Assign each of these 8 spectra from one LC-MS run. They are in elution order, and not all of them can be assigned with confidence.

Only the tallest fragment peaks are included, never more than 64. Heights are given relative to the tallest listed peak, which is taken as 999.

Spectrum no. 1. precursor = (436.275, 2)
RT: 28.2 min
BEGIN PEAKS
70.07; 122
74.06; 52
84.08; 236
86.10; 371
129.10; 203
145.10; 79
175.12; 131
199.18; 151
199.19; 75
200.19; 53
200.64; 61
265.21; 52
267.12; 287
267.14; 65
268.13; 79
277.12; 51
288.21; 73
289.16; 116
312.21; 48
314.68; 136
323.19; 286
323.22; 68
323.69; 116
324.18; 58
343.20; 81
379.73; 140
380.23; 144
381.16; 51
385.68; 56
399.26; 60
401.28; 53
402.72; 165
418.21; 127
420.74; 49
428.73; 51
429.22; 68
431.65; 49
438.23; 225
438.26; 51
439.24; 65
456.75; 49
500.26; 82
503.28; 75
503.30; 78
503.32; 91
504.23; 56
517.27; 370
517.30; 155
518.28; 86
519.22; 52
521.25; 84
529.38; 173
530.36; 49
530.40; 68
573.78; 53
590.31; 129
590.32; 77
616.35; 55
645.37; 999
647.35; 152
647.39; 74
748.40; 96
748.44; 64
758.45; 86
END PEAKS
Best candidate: IIKVENR [strong]
Theoretical neutral mass: 870.5287 Da
Backbone bonds with an ion: 6 of 6
Peak annotations:
| m/z | ion |
|---|---|
| 645.37 | y5 |
| 86.10 | imm(L/I) |
| 517.27 | y4 |
| 323.19 | y5++ |
| 84.08 | imm(K-NH3) |
| 199.18 | a2 |
| 379.73 | y6++ |
| 175.12 | y1 |
| 418.21 | y3 |
| 289.16 | y2 |
| 758.45 | y6 |
| 500.26 | y4-NH3 |

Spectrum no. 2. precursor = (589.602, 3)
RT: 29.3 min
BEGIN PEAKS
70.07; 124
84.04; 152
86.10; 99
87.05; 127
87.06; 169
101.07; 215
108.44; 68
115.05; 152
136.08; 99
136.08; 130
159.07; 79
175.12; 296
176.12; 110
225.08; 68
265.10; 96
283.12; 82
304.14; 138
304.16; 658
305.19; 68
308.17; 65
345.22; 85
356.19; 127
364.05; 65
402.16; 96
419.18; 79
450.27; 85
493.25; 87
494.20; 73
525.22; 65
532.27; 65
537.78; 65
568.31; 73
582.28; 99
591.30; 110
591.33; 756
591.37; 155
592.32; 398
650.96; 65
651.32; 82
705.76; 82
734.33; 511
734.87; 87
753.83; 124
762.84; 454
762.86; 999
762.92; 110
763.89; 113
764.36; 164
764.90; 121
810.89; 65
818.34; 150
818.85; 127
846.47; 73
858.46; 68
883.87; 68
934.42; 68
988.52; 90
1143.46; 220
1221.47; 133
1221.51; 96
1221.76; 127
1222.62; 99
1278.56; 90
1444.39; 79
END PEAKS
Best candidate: GGQGPARPGDEYYDER [strong]
Theoretical neutral mass: 1765.7656 Da
Backbone bonds with an ion: 7 of 15
Peak annotations:
| m/z | ion |
|---|---|
| 304.16 | y2 |
| 734.33 | y12++ |
| 762.84 | y13++ |
| 175.12 | y1 |
| 1143.46 | y9 |
| 101.07 | imm(Q) |
| 87.06 | a2 |
| 84.04 | imm(E-H2O) |
| 115.05 | b2 |
| 818.34 | y14-NH3++ |
| 70.07 | imm(P) |
| 753.83 | y13-H2O++ |
| 136.08 | imm(Y) |
| 402.16 | y3-NH3 |
| 283.12 | y4-NH3++ |
| 419.18 | y3 |

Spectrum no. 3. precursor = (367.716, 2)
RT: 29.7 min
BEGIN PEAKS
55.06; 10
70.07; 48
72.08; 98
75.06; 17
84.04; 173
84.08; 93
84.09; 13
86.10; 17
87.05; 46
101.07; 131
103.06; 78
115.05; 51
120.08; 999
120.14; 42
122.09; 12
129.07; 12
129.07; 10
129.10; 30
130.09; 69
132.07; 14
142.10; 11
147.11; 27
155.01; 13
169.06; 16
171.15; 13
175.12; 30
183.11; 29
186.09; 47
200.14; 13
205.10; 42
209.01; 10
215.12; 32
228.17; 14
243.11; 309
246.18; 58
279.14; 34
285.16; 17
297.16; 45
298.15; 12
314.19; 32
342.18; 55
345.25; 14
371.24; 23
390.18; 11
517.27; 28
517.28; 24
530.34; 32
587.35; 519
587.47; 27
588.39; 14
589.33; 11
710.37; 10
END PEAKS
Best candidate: FGGQVVK [moderate]
Peak annotations:
| m/z | ion |
|---|---|
| 120.08 | imm(F) |
| 587.35 | y6 |
| 243.11 | internal GGQ |
| 84.04 | imm(Q-NH3) |
| 101.07 | imm(Q) |
| 72.08 | imm(V) |
| 84.08 | imm(K-NH3) |
| 130.09 | y1-NH3 |
| 246.18 | y2 |
| 115.05 | internal GG |
| 186.09 | internal GQ |
| 87.05 | internal GG-CO |
| 530.34 | y5 |
| 129.10 | y1-H2O |
| 147.11 | y1 |
| 285.16 | internal GQV |
| 228.17 | y2-H2O |
| 345.25 | y3 |
| 390.18 | b4 |

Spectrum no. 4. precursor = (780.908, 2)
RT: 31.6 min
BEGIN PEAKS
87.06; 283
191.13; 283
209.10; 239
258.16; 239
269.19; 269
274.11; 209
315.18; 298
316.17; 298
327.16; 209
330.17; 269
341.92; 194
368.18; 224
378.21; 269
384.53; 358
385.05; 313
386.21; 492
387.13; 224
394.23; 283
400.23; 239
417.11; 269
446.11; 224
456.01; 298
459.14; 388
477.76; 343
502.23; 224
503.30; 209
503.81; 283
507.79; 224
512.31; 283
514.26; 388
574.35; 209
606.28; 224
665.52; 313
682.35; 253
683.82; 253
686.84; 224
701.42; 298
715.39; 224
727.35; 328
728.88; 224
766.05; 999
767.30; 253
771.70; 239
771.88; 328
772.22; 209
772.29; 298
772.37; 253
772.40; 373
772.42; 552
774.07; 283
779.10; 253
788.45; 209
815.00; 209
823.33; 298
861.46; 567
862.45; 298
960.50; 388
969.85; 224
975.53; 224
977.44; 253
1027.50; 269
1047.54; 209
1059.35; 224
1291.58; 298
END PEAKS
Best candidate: LGSGAQSVDTAAQTVR [strong]
Theoretical neutral mass: 1559.7903 Da
Backbone bonds with an ion: 5 of 15
Peak annotations:
| m/z | ion |
|---|---|
| 861.46 | y8 |
| 386.21 | b5 |
| 514.26 | b6 |
| 960.50 | y9 |
| 772.40 | p-NH3++ |
| 771.88 | p-H2O++ |
| 682.35 | b8-H2O |
| 686.84 | y14-H2O++ |
| 503.30 | y4 |
| 1047.54 | y10 |

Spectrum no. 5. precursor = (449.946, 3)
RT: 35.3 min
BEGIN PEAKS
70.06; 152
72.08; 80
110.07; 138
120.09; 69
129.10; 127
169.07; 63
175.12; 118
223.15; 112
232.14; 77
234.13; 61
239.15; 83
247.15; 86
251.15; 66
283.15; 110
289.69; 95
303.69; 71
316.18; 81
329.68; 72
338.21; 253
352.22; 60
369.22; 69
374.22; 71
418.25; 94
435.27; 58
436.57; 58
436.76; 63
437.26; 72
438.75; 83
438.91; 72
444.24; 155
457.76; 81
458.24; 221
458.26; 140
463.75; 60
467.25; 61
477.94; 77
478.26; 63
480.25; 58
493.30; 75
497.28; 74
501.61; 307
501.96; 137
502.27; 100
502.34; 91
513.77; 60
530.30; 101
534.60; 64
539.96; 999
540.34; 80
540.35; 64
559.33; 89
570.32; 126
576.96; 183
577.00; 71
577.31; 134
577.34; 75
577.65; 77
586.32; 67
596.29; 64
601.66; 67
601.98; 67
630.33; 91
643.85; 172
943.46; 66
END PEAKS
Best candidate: unidentified

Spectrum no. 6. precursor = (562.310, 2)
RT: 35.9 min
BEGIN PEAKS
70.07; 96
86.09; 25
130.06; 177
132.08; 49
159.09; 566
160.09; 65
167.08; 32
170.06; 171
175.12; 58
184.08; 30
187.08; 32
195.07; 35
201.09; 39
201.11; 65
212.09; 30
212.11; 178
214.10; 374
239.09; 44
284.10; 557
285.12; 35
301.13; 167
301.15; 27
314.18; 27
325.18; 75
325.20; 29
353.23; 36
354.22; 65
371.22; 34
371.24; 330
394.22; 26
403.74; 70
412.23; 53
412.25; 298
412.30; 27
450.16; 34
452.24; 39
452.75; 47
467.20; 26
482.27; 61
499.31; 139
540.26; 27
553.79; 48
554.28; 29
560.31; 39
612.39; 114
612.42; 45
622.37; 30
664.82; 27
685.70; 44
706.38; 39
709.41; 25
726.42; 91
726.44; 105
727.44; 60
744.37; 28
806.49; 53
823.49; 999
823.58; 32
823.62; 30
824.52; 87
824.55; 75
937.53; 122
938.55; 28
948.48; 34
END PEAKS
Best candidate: WNPNIQPVR [very strong]
Theoretical neutral mass: 1122.5934 Da
Backbone bonds with an ion: 7 of 8
Peak annotations:
| m/z | ion |
|---|---|
| 823.49 | y7 |
| 159.09 | imm(W) |
| 284.10 | b2-NH3 |
| 371.24 | y3 |
| 301.13 | b2 |
| 499.31 | y4 |
| 937.53 | y8 |
| 612.39 | y5 |
| 70.07 | imm(P) |
| 726.42 | y6 |
| 403.74 | y7-NH3++ |
| 482.27 | y4-NH3 |
| 175.12 | y1 |
| 553.79 | p-NH3++ |
| 353.23 | y3-H2O |
| 709.41 | y6-NH3 |

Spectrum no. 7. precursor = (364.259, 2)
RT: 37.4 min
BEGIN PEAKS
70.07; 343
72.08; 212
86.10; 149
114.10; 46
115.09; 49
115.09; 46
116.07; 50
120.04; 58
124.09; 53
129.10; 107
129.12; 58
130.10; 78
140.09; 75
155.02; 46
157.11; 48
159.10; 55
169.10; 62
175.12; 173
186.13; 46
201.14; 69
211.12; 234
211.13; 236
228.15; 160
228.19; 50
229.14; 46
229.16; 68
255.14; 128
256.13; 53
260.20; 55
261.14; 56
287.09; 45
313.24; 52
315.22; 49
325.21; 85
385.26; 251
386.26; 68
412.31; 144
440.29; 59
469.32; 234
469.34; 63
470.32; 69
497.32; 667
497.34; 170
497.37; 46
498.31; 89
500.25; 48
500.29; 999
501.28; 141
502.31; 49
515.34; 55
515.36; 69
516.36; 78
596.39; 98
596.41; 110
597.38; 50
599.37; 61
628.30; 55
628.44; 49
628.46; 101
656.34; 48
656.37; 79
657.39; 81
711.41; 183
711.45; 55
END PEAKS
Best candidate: VIGVVLK [weak]
Peak annotations:
| m/z | ion |
|---|---|
| 72.08 | imm(V) |
| 86.10 | imm(L/I) |
| 515.36 | y5 |
| 260.20 | y2 |
| 628.44 | y6 |

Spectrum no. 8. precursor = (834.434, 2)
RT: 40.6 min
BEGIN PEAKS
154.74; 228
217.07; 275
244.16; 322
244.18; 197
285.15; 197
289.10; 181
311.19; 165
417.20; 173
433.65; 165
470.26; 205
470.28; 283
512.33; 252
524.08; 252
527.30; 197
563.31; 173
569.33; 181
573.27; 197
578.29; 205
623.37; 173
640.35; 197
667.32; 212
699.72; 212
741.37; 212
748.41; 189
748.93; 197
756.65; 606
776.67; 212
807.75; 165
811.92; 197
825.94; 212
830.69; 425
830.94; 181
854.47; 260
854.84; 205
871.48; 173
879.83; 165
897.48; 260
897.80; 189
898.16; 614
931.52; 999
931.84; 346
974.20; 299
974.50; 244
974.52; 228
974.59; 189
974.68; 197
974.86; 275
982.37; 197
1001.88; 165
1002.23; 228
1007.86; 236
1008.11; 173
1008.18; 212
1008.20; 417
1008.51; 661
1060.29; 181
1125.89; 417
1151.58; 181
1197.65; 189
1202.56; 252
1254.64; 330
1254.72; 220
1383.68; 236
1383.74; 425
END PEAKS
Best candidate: NGLEGTLIEGDVPEPK [strong]
Theoretical neutral mass: 1666.8414 Da
Backbone bonds with an ion: 6 of 15
Peak annotations:
| m/z | ion |
|---|---|
| 1254.64 | y12 |
| 1383.68 | y13 |
| 667.32 | y6-NH3 |
| 741.37 | y7 |
| 470.26 | y4 |
| 285.15 | b3 |
| 1197.65 | y11 |
| 569.33 | y5 |

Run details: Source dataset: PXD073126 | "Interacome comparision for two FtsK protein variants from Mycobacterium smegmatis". Species: Mycolicibacterium smegmatis MKD8. The study asks which proteins interact with mycobacterial FtsK through its unusual N-terminal extension. Full-length FtsK and an N-terminally truncated FtsK (sFtsK), each C-terminally fused to HaloTag and expressed in Mycobacterium smegmatis, were pulled down with HaloTag beads. Their interactomes were compared by LC-MS/MS in four biological replicates each. Proteolysis was carried out with trypsin. Tandem mass spectra were obtained on Synapt XS.